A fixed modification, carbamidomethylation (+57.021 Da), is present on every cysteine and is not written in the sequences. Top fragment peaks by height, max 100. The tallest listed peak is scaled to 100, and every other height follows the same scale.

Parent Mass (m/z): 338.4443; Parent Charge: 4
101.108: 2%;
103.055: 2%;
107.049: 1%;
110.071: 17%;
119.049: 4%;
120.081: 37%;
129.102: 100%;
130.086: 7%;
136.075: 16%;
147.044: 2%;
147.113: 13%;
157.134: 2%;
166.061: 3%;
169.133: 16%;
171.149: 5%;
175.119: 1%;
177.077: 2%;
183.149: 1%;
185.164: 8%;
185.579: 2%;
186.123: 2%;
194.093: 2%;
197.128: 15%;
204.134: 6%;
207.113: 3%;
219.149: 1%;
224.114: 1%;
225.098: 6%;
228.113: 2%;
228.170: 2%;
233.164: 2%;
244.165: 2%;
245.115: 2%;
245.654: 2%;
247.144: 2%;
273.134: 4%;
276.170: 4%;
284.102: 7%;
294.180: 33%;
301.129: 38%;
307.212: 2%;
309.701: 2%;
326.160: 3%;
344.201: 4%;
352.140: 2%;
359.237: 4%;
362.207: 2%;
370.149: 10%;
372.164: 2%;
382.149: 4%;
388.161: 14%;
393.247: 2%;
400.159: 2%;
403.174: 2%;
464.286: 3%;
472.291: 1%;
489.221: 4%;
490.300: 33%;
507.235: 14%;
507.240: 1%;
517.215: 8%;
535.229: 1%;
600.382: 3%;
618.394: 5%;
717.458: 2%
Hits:
1. YHSFVVKPVFK - 99%
Modified residues: none | Formula: C68H99N15O14 | Monoisotopic mass: 1349.7496 Da | Error: -1.1 ppm | Explained intensity: 78% | Bond coverage: 9 of 10 | Protein match: Glycolipid transfer protein domain-containing protein (DASC09_034220, A0AAV5QNI5) | Location: 134-144 | Residues whose order the peaks leave open: Y1-H2
Identified fragments: 101.108 -> immonium K, 110.071 -> immonium H, 120.081 -> immonium F, 129.102 -> y1-H2O, 130.086 -> y1-NH3, 136.075 -> immonium Y, 147.113 -> y1, 185.579 -> b3-H2O²⁺, 197.128 -> y3²⁺, 219.149 -> int(FV-CO), 225.098 -> int(HS), 228.170 -> int(VK), 245.654 -> y4²⁺, 247.144 -> int(FV), 273.134 -> a2, 276.170 -> y2-H2O, 294.180 -> y2, 301.129 -> b2, 309.701 -> y5²⁺, 359.237 -> y6²⁺, 370.149 -> b3-H2O, 372.164 -> int(HSF), 388.161 -> b3, 393.247 -> y3, 472.291 -> y4-H2O, 490.300 -> y4, 507.235 -> a4, 517.215 -> b4-H2O, 535.229 -> b4, 618.394 -> y5, 717.458 -> y6

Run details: Sample source (organism): Saccharomycopsis capsularis. The sample: strain: Y-17639; genotype: wild type; material: cells; medium: YM agar; time: 24 days; condition: sporulation. Protein digestion was performed with trypsin. Analysis was carried out on Q Exactive. Note that fragments of known charge are reported as if singly charged.